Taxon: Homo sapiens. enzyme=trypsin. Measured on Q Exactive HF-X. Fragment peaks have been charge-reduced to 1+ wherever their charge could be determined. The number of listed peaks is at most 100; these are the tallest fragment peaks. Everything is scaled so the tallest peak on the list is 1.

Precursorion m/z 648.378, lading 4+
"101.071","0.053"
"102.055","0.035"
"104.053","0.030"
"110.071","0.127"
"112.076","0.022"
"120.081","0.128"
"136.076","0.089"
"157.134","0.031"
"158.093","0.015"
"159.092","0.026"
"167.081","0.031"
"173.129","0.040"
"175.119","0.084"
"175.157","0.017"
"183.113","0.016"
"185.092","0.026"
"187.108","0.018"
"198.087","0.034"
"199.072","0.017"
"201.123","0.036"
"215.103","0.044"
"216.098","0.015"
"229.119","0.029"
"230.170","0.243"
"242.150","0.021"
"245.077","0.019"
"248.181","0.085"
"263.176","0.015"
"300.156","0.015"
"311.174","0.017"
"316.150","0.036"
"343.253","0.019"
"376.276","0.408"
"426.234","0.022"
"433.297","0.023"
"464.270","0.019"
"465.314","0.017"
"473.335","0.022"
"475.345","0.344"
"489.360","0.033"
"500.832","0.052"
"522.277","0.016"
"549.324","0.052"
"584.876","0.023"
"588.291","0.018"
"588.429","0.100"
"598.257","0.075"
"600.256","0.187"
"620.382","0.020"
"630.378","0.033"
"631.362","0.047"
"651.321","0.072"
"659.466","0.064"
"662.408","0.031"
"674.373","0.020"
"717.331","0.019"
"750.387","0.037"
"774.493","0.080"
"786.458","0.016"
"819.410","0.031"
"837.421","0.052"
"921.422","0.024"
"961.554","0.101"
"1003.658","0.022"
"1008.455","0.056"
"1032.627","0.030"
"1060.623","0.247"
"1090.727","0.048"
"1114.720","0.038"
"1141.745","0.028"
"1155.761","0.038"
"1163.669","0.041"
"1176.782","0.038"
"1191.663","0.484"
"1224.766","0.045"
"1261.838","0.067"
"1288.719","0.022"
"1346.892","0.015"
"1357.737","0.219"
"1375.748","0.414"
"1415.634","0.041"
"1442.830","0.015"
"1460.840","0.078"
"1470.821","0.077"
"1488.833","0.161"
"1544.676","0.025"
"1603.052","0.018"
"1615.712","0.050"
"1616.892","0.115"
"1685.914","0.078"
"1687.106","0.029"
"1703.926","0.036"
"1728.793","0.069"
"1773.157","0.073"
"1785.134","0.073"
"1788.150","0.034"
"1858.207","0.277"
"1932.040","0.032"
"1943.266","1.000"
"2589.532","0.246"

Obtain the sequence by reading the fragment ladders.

Charge 4+ and m/z 648.378 put the neutral mass of the precursor at 2589.483 Da.

The y series goes from the C-terminus, and its starting value is water plus a proton (19.018):
y1 376.276: +357.258 = K(+229.16)
y2 475.345: +99.069 = V
y3 588.429: +113.084 = L/I
y4 659.466: +71.037 = A
y5 774.493: +115.027 = D
Intact peptide (MH+) less the final y ion: 1816.00 = an unassigned stretch

Series: b; read from: N-terminus; start: a proton (1.007):
b? 961.554: +960.547 = an unassigned stretch
b? 1060.623: +99.069 = V
b? 1191.663: +131.040 = M
b? 1288.719: +97.056 = P
b? 1375.748: +87.029 = S
b? 1488.833: +113.085 = L/I
b? 1616.892: +128.059 = Q
b? 1703.926: +87.034 = S
b? 1932.040: +228.114 = a gap that may be D + L/I, or E + V (this step gives no order)

The complement of y 774.493 lies 113.08 from b 1703.926: L/I

What the steps support is [960.547 Da]VMPSLQSLDALVK[TMT6plex]; they leave the rest open. L is written for L/I.

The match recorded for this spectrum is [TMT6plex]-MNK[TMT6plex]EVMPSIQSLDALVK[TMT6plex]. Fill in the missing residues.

- [TMT6plex]-MNK[TMT6plex]E: calculated 960.547, observed 960.547
Peptide mass: 2589.484 Da (calculated).

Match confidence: 0.99
Explained peaks:
101.07 immonium Q
102.06 immonium E
104.05 immonium M
230.17 tag ion
300.16 int. LDA
316.15 int. SLD
376.28 y1+
426.23 int. PSIQ
475.35 y2+
588.43 y3+
659.47 y4+
774.49 y5+
961.55 b4+
1032.63 a5+
1060.62 b5+
1163.67 a6+
1191.66 b6+
1288.72 b7+
1357.74 b8-H2O+
1375.75 b8+
1460.84 a9+
1470.82 b9-H2O+
1488.83 b9+
1616.89 b10+
1685.91 b11-H2O+
1703.93 b11+
1932.04 b13+